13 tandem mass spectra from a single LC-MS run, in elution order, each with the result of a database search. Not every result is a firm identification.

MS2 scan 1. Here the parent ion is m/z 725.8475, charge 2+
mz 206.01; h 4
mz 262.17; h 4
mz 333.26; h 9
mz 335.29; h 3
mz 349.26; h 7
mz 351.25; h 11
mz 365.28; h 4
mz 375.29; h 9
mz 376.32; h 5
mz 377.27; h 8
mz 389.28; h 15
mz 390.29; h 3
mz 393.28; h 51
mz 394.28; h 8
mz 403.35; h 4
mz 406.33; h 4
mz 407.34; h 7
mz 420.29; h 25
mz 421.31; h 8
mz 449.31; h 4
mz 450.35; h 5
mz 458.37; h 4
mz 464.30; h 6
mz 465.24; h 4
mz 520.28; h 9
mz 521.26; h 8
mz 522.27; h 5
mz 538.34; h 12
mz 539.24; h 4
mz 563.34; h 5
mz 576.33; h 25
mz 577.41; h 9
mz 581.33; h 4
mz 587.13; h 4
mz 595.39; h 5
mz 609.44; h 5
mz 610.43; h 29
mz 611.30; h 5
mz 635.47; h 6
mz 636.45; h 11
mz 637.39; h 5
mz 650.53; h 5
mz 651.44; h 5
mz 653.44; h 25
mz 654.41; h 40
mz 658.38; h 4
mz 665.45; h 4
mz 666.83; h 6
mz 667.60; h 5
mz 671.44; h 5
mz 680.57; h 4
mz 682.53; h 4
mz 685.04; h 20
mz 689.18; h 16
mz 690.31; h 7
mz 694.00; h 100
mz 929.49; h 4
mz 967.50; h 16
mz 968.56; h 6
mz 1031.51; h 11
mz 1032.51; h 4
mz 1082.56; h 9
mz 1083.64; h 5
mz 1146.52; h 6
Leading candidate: [+304.2054]-DHNEEM[+15.9949]VTR
Conf.: 95%
Theoretical neutral mass: 1449.6825 Da | Stretches of unproven order: H2-N3, V7-R9
Ion assignments:
375.29 y3
420.29 b1
421.31 b1 isotope
651.44 y5
653.44 b3-H2O
654.41 b3-NH3
671.44 b3
929.49 b5
1031.51 y8
1032.51 y8 isotope

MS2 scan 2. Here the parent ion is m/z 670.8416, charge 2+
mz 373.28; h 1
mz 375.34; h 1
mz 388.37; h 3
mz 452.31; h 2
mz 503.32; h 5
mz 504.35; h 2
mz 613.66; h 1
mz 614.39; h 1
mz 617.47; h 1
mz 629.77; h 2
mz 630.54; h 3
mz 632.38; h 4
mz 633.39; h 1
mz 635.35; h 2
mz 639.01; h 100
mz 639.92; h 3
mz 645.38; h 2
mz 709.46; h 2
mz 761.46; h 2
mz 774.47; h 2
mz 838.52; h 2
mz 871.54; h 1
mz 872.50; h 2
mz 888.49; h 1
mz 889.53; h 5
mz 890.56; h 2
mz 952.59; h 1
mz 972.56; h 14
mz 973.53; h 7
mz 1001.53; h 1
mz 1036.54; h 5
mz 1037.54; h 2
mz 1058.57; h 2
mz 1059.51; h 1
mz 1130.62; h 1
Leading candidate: [+304.2054]-M[+15.9949]QEENITR
Conf.: 90%
Theoretical neutral mass: 1339.6709 Da | Stretches of unproven order: N5-R8
Ion assignments:
503.32 y4
504.35 y4 isotope
632.38 y5
633.39 y5 isotope
761.46 y6
889.53 y7
890.56 y7 isotope

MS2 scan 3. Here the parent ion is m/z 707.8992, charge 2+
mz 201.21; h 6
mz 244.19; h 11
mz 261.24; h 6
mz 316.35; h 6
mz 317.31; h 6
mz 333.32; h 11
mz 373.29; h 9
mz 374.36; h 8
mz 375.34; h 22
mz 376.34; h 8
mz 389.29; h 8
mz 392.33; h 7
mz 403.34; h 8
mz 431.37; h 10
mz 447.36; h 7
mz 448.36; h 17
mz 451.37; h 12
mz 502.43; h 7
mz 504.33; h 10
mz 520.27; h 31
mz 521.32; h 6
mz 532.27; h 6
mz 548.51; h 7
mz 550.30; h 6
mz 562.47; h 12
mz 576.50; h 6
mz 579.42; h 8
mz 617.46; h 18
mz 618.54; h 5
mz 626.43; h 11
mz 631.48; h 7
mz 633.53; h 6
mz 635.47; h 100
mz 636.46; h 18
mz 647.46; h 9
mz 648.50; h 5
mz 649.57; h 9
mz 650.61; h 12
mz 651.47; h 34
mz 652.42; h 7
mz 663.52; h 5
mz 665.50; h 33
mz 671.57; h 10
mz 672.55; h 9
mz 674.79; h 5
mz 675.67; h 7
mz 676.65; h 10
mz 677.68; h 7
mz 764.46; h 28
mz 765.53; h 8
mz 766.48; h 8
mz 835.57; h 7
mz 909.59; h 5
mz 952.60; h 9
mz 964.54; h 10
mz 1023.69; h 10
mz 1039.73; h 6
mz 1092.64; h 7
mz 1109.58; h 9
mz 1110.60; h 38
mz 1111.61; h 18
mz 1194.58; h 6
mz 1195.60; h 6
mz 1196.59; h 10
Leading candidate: [+304.2054]-SASVDAEK[+304.2054]
Conf.: 99%
Theoretical neutral mass: 1413.7925 Da | Stretches of unproven order: none
Ion assignments:
392.33 b1
451.37 y1
532.27 b3-H2O
550.30 b3
562.47 y2-H2O
631.48 b4-H2O
633.53 y3-H2O
649.57 b4
651.47 y3
652.42 y3 isotope
764.46 b5
765.53 b5 isotope
766.48 y4
835.57 b6
952.60 y6
964.54 b7
1023.69 y7

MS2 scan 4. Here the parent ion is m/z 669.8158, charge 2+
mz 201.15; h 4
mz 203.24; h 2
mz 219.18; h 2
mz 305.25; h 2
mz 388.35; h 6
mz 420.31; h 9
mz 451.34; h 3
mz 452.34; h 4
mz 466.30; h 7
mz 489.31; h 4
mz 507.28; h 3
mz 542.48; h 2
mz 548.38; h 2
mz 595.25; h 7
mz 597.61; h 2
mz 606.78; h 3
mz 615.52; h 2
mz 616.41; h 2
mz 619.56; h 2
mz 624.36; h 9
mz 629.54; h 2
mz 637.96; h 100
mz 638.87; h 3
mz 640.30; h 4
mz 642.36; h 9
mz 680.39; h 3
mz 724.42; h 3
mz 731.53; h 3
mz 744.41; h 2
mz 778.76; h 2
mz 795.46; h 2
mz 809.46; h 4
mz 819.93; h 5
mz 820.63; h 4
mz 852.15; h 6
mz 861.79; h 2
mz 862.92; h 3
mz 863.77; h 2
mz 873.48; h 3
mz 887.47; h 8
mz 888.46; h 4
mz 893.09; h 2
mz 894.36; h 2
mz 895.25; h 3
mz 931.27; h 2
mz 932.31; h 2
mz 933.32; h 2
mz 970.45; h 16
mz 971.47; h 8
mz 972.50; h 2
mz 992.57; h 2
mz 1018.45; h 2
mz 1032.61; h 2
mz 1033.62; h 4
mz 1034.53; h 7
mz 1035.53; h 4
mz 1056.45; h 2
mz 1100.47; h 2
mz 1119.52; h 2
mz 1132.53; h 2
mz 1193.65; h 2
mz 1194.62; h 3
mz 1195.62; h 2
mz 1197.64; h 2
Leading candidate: [+304.2054]-M[+15.9949]YEEYQR
Conf.: 90%
Theoretical neutral mass: 1337.6229 Da | Stretches of unproven order: Y5-R7
Ion assignments:
452.34 b1
466.30 y3
724.42 y5
744.41 b3
873.48 b4
887.47 y6
888.46 y6 isotope
1018.45 b5-H2O

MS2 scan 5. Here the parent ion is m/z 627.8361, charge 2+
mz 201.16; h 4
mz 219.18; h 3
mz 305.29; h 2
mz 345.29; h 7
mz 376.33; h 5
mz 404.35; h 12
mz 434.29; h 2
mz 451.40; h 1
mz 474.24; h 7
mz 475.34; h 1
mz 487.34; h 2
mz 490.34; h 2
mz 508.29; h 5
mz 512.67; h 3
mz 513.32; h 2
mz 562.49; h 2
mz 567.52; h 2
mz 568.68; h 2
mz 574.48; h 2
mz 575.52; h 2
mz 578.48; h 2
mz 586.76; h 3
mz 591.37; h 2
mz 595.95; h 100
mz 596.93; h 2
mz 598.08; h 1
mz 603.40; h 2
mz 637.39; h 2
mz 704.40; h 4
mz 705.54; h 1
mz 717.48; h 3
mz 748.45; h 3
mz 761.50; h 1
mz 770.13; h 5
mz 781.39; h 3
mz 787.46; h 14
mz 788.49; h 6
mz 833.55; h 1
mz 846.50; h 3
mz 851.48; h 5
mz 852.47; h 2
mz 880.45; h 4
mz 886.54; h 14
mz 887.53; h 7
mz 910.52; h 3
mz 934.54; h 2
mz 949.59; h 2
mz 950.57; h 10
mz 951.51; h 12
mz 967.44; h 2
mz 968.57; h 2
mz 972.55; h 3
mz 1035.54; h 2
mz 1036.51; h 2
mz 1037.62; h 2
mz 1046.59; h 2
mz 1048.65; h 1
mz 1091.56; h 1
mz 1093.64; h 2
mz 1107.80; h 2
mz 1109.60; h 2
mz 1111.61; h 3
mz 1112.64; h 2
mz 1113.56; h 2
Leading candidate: [+304.2054]-VM[+15.9949]TEEGLR
Conf.: 90%
Theoretical neutral mass: 1253.6592 Da | Stretches of unproven order: T3-E4, G6-R8
Ion assignments:
345.29 y3
376.33 a1
404.35 b1
474.24 y4
475.34 y4 isotope
704.40 y6
705.54 y6 isotope
781.39 b4
851.48 y7
852.47 y7 isotope
910.52 b5
949.59 b6-H2O
950.57 b6-NH3

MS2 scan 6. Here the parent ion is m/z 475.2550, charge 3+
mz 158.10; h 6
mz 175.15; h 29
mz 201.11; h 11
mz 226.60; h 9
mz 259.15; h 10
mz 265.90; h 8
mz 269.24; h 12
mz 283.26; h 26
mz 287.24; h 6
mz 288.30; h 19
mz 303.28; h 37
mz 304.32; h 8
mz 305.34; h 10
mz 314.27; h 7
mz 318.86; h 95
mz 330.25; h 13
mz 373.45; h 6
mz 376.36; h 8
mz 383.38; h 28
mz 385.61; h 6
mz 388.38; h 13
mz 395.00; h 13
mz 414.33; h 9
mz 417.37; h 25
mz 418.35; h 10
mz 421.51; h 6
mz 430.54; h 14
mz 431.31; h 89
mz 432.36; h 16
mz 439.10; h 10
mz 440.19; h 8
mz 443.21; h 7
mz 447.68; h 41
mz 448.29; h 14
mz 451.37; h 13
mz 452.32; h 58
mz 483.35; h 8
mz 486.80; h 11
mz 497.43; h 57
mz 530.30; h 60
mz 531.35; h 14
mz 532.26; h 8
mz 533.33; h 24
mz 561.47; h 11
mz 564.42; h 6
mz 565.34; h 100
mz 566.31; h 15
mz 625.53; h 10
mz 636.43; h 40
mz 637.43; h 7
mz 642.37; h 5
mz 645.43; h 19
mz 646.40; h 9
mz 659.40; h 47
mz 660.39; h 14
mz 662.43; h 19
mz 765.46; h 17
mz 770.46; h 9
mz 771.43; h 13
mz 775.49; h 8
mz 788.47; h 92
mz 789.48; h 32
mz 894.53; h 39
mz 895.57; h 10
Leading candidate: [+304.2054]-M[+15.9949]IAEEVQQR
Conf.: 99%
Theoretical neutral mass: 1422.7444 Da | Stretches of unproven order: none
Ion assignments:
158.10 y1-NH3
175.15 y1
265.90 y4^2+
303.28 y2
318.86 b3^2+
330.25 y5^2+
383.38 b4^2+
395.00 y6^2+
430.54 y7^2+
431.31 y3
432.36 y3 isotope
447.68 b5^2+
452.32 b1
486.80 y8^2+
497.43 b6^2+
530.30 y4
531.35 y4 isotope
561.47 b7^2+
565.34 b2
566.31 b2 isotope
625.53 b8^2+
636.43 b3
637.43 b3 isotope
642.37 y5-NH3
659.40 y5
660.39 y5 isotope
765.46 b4
770.46 y6-H2O
771.43 y6-NH3
788.47 y6
789.48 y6 isotope
894.53 b5
895.57 b5 isotope

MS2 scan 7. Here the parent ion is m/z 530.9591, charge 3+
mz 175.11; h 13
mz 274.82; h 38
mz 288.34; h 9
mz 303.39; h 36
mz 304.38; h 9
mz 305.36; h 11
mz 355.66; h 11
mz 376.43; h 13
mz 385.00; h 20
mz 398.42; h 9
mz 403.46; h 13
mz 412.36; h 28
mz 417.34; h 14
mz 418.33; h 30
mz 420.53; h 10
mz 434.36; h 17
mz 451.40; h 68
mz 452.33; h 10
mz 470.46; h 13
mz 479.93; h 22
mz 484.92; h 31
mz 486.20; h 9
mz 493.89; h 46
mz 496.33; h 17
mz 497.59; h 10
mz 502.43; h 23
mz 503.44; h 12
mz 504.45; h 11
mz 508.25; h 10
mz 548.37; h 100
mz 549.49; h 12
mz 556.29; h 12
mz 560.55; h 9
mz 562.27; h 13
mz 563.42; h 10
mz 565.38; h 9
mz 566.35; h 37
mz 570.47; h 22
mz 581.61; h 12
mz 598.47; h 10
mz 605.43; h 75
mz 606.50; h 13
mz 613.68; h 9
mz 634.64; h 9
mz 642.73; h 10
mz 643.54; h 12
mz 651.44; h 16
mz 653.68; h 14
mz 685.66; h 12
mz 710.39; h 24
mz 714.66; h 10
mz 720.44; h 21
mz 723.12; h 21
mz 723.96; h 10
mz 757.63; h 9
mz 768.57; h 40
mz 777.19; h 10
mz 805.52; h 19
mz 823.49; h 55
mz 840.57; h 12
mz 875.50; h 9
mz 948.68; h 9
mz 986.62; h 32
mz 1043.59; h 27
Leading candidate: [+304.2054]-EM[+15.9949]ELYGPK[+304.2054]
Conf.: 99%
Theoretical neutral mass: 1589.8585 Da | Stretches of unproven order: M2-E3
Ion assignments:
274.82 y2^2+
303.39 y3^2+
385.00 y4^2+
403.46 b4-H2O^2+
412.36 b4^2+
434.36 b1
451.40 y1
452.33 y1 isotope
484.92 b5-H2O^2+
493.89 b5^2+
548.37 y2
549.49 y2 isotope
605.43 y3
606.50 y3 isotope
710.39 b3
768.57 y4
805.52 b4-H2O
823.49 b4
986.62 b5
1043.59 b6

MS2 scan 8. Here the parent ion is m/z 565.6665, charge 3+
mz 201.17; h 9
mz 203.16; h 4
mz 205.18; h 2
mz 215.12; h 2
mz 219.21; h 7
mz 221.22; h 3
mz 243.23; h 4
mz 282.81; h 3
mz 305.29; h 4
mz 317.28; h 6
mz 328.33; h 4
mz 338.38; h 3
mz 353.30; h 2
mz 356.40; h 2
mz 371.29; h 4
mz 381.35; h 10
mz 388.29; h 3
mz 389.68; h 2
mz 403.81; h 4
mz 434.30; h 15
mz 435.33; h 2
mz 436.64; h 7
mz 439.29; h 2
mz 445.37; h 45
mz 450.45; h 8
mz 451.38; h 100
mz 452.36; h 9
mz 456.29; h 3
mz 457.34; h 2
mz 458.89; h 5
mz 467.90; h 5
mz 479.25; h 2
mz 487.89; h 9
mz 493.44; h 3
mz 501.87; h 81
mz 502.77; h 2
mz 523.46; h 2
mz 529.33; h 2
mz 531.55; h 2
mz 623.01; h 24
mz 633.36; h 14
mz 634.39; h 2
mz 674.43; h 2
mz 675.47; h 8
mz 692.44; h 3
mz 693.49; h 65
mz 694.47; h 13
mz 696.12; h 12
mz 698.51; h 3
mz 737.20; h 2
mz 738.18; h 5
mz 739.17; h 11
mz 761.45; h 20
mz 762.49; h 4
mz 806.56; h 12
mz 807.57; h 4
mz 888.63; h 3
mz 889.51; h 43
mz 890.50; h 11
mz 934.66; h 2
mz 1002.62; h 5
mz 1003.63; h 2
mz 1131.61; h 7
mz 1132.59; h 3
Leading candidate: [+304.2054]-EQAQQIELK[+304.2054]
Conf.: 99%
Theoretical neutral mass: 1693.9824 Da | Stretches of unproven order: Q2-A3
Ion assignments:
282.81 y2^2+
381.35 b4^2+
403.81 y4^2+
434.30 b1
435.33 b1 isotope
445.37 b5^2+
451.38 y1
452.36 y1 isotope
467.90 y5^2+
501.87 b6^2+
623.01 b8^2+
633.36 b3
634.39 b3 isotope
675.47 y3-H2O
693.49 y3
694.47 y3 isotope
761.45 b4
762.49 b4 isotope
806.56 y4
807.57 y4 isotope
889.51 b5
890.50 b5 isotope
934.66 y5
1002.62 b6
1003.63 b6 isotope
1131.61 b7
1132.59 b7 isotope

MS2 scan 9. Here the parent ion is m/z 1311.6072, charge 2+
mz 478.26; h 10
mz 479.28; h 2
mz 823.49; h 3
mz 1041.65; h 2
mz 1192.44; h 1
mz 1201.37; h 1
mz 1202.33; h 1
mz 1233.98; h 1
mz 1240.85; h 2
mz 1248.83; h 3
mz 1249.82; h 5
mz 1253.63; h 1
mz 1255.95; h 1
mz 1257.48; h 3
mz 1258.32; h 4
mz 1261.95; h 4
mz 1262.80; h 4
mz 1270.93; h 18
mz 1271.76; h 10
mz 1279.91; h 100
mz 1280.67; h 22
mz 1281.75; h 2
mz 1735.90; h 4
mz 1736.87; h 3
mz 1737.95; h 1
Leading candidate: [+304.2054]-TGSQGQC[+57.0215]TQVRVEFM[+15.9949]DDTSR
Conf.: 60%
Ion assignments:
478.26 y4
479.28 y4 isotope
1253.63 y10-H2O
1735.90 b13
1736.87 b13 isotope

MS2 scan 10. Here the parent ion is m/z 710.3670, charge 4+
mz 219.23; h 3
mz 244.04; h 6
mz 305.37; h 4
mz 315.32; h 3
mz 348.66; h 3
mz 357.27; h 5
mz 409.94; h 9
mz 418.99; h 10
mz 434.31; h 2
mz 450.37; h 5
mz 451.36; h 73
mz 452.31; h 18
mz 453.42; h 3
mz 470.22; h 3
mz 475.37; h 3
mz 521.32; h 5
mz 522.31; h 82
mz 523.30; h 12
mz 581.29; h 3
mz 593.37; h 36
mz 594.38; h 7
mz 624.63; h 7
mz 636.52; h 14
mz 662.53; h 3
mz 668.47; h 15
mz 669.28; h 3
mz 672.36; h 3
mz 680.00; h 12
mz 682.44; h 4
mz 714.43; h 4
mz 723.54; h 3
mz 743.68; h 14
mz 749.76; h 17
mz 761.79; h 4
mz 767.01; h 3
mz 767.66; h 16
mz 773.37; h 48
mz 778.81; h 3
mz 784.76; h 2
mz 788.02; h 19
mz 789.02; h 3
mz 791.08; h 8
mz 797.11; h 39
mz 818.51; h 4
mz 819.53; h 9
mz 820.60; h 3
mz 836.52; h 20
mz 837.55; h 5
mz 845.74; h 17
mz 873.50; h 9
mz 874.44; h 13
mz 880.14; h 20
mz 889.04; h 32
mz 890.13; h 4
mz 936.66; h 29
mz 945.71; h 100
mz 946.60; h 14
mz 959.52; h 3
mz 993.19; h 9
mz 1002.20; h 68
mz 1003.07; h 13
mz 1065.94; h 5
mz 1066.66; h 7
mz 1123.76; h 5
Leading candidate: [+304.2054]-M[+15.9949]PFPVNHGASSEDSLLQDAAK[+304.2054]
Conf.: 99%
Theoretical neutral mass: 2837.4479 Da | Stretches of unproven order: M1-A9, Q17-D18
Ion assignments:
418.99 y5^2+
434.31 y1-NH3
451.36 y1
475.37 y6^2+
521.32 a2
522.31 y2
523.30 y2 isotope
593.37 y3
594.38 y3 isotope
636.52 b9^2+
668.47 a3
680.00 b10^2+
723.54 b11^2+
788.02 b12^2+
818.51 y5-H2O
836.52 y5
837.55 y5 isotope
845.74 b13^2+
874.44 b5-H2O
880.14 b14-H2O^2+
889.04 b14^2+
936.66 b15-H2O^2+
945.71 b15^2+
993.19 b16-H2O^2+
1002.20 b16^2+
1123.76 b18^2+

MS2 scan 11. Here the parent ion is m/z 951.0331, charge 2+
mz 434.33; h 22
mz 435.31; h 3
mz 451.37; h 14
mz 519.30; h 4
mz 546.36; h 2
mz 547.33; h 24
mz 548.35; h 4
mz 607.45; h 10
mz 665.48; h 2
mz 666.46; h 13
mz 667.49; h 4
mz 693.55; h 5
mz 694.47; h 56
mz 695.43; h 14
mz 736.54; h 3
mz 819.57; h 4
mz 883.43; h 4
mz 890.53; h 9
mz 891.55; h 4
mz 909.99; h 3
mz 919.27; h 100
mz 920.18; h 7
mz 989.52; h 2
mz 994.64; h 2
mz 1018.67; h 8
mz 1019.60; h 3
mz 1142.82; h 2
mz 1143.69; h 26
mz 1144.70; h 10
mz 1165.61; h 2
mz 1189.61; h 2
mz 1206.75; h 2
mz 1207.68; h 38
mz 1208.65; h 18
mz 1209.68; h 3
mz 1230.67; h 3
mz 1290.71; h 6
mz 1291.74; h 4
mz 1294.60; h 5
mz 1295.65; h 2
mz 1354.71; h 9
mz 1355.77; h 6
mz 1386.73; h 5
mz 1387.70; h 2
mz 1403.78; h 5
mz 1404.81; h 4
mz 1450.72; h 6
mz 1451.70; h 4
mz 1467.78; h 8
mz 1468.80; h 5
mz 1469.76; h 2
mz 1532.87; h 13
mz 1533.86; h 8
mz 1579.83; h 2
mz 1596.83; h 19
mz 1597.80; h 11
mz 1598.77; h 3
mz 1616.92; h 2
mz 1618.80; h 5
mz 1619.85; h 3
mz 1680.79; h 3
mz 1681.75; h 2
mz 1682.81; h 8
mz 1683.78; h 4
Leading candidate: [+304.2054]-ELFPVQM[+15.9949]EGVK[+304.2054]
Conf.: 99%
Theoretical neutral mass: 1900.0589 Da | Stretches of unproven order: P4-V5, G9-V10
Ion assignments:
434.33 b1 or y1-NH3
451.37 y1
519.30 a2
547.33 b2
548.35 b2 isotope
607.45 y3
666.46 a3
694.47 b3
695.43 b3 isotope
736.54 y4
883.43 y5
890.53 b5
891.55 b5 isotope
1018.67 b6
1019.60 b6 isotope
1165.61 b7
1189.61 y8-H2O
1207.68 y8
1208.65 y8 isotope
1294.60 b8
1295.65 b8 isotope
1354.71 y9
1355.77 y9 isotope
1467.78 y10
1468.80 y10 isotope

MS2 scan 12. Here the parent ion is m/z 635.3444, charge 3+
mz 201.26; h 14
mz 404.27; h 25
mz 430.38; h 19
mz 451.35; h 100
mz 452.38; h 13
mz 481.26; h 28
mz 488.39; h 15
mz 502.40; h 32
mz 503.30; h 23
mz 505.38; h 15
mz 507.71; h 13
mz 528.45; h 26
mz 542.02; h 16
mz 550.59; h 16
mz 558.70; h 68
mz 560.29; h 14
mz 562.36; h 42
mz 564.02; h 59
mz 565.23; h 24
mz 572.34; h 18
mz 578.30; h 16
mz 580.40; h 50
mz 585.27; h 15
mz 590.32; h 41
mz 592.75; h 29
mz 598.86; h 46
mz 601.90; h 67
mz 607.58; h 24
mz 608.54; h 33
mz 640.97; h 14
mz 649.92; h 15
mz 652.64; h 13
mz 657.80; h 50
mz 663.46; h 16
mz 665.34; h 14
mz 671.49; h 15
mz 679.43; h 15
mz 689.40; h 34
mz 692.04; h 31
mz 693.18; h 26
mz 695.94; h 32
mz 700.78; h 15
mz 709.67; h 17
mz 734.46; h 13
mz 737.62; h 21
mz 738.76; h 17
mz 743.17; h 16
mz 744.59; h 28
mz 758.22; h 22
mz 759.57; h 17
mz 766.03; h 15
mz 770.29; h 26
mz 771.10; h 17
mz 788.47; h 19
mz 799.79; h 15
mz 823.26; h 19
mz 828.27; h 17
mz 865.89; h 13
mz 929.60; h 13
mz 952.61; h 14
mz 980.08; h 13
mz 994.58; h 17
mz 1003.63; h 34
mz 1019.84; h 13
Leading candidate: [+304.2054]-ALQEGAEIVVC[+57.0215]TPGR
Conf.: 90%
Theoretical neutral mass: 1903.0140 Da | Stretches of unproven order: A1-E7, T12-G14
Ion assignments:
430.38 y4
451.35 y8^2+
502.40 b7^2+
558.70 b8^2+
572.34 y5-H2O
590.32 y5
608.54 b9^2+
657.80 b10^2+
689.40 y6
788.47 y7 or b12^2+
865.89 b14^2+
1003.63 b7

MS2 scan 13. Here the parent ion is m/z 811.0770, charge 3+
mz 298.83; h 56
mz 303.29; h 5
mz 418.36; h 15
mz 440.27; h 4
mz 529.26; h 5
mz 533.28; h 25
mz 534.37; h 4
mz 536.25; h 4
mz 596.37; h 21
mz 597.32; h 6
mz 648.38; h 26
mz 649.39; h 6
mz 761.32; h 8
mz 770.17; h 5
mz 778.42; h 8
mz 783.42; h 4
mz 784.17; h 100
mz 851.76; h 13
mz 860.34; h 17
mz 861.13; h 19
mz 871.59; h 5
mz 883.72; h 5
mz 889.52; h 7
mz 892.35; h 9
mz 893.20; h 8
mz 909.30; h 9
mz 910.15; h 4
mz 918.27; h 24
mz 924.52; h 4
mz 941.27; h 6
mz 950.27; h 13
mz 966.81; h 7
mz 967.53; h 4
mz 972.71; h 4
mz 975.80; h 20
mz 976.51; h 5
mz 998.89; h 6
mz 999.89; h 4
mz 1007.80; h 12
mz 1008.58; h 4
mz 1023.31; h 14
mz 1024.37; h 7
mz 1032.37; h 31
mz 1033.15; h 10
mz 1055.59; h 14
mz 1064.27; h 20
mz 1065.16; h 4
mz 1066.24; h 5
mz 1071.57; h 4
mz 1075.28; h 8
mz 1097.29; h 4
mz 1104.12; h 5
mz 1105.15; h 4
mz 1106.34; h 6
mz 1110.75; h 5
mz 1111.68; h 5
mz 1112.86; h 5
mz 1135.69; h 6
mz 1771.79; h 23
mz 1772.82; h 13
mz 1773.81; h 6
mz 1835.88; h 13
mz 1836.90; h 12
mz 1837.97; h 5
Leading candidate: [+304.2054]-IDDLQM[+15.9949]VLNQTEDHRQR
Conf.: 99%
Theoretical neutral mass: 2430.2228 Da | Stretches of unproven order: M6-V7, L8-E12, H14-R15, Q16-R17
Ion assignments:
298.83 y4^2+
303.29 y2
418.36 b1
533.28 b2
534.37 b2 isotope
596.37 y4
597.32 y4 isotope
648.38 b3
649.39 b3 isotope
761.32 b4
861.13 b12^2+
871.59 b5-H2O
889.52 b5
892.35 y14^2+
918.27 b13^2+
924.52 y7-NH3
950.27 y15^2+
1007.80 y16^2+
1135.69 b7
1835.88 b13
1836.90 b13 isotope

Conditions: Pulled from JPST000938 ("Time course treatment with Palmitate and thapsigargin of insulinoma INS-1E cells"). Species of origin: Rattus rattus. Experimental condition: material: INS-1E insulinoma cells; strain: INS-1E. Protease: trypsin. Fragmentation was carried out by CID, with LTQ Orbitrap Velos as the instrument. Fragment m/z values are accurate only to about 0.5.